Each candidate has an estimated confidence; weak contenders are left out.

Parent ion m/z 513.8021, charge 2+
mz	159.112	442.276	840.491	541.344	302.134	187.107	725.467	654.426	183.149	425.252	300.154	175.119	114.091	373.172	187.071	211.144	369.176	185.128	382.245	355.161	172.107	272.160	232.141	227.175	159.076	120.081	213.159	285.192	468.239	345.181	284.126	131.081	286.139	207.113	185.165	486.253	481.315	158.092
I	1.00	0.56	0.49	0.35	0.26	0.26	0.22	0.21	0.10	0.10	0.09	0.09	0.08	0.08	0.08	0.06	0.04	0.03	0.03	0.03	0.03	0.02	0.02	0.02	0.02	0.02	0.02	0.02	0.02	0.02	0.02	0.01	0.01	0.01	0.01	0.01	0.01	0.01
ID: SVDALVPIGR [confident]
Monoisotopic mass: 1025.5869 Da | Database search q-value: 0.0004 | Order not fixed by the main ion series: S1-V2, P7-I8
Ions assigned:
175.119 → y(1)
232.141 → y(2)
442.276 → y(4)
541.344 → y(5)
654.426 → y(6)
725.467 → y(7)
840.491 → y(8)
187.107 → b(2)
302.134 → b(3)
373.172 → b(4)
486.253 → b(5)
158.092 → y(1)-17
425.252 → y(4)-17
284.126 → b(3)-18
355.161 → b(4)-18
468.239 → b(5)-18
159.112 → a(2)
159.076 → int(DA-28)
183.149 → int(PI-28)
185.128 → int(AL)
185.165 → int(LV-28)
187.071 → int(DA)
211.144 → int(PI)
213.159 → int(LV)
286.139 → int(VDA)
300.154 → int(DAL)

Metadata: Species of origin: Saccharomycopsis capsularis. Conditions of this sample: strain: CBS5638; material: cells; time: 3 days (vegetative growth); medium: YPD agar. Digestion protease: trypsin. The data come from Q Exactive. Multiply charged fragments may be listed at their singly charged m/z, since the data were charge-deconvoluted.